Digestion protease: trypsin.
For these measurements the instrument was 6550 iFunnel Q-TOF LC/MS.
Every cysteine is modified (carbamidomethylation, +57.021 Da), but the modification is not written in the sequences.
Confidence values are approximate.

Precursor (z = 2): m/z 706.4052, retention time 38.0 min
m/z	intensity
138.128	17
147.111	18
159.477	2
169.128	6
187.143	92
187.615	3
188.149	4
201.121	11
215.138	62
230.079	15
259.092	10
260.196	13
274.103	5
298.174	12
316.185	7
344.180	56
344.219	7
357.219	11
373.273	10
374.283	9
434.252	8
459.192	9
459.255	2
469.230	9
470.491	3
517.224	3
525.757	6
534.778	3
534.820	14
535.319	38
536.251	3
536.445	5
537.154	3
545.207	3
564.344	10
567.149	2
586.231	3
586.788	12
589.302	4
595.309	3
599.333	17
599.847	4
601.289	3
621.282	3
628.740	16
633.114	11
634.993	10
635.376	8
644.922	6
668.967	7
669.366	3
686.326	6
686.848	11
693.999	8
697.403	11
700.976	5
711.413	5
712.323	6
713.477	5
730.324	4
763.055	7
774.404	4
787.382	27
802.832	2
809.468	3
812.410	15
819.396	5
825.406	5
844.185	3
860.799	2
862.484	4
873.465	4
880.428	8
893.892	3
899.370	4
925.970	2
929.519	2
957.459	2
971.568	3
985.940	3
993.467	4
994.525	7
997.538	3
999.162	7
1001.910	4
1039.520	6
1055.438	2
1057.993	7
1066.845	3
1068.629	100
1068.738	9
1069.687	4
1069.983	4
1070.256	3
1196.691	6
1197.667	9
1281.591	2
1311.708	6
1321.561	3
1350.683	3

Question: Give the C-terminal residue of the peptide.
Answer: Residue: lysine (K).

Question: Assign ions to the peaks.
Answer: y1 +K at 147.111, y2 +L at 260.196, y8 at 971.568, y9 +P at 1068.629, y9(2+) at 534.820, y10 +E at 1197.667, y10(2+) at 599.333, b2 +TL at 215.138, b3 +E at 344.180, b7 at 812.410, b9 +NL at 1039.520, a2 at 187.143, a3 at 316.185, precursor-H2O(2+) at 697.403, int EE at 259.092, int LEPE at 469.230

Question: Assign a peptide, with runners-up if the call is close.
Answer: TLEPEELNLILK (confident)

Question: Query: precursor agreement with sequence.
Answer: Expected m/z 706.4058; deviation -0.8 ppm.